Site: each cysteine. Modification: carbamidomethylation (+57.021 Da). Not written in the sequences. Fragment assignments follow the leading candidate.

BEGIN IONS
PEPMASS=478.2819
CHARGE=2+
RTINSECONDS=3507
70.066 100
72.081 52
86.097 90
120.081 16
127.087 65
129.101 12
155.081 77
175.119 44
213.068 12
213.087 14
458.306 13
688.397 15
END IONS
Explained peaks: 175.12 [y1], 458.31 [y4], 688.40 [y6], 155.08 [b2], 127.09 [a2], 70.07 [imm. P], 72.08 [imm. V], 86.10 [imm. L/I]
What it could be:
#1 GPLTEVLAR | 99%
PTMs: none | Molecular formula: C42H74N12O13 | Precursor error: -0.6 ppm

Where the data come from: Sample: Microbacterium sp. LEw-1055. Conditions of this sample: strain: Viu22. Proteins were subjected to digestion with trypsin. Run on Q Exactive HF.